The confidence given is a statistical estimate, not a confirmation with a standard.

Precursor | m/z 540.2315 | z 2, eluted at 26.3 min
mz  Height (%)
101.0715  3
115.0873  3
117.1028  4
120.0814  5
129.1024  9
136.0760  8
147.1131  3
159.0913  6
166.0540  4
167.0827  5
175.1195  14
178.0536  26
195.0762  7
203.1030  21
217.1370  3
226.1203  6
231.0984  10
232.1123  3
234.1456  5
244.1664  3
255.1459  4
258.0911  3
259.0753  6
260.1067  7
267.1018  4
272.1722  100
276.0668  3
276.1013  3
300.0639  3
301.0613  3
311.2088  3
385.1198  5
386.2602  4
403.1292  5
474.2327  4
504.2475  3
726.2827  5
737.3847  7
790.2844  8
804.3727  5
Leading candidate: QM(+15.99)SGWSDPR
Match confidence: 99%
Mods: oxidation on M2
Elemental formula: C44H66N14O16S
Mass error: -1.6 ppm
Matched intensity: 48%
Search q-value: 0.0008
Neutral mass: 1078.448 Da
Interpreted peaks: {"a1": 101.0715, "immonium W": 159.0913, "y1": 175.1195, "y2-17": 255.1459, "b2-18": 258.0911, "b2-17": 259.0753, "y2": 272.1722, "b2": 276.1013, "b4-17": 403.1292, "y4": 474.2327, "b7-18": 790.2844, "y7": 804.3727}

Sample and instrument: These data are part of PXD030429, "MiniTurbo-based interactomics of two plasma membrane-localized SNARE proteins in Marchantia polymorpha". Sample: Marchantia polymorpha. The proteins were cleaved with trypsin. Instrument = Q Exactive; fragmentation = HCD.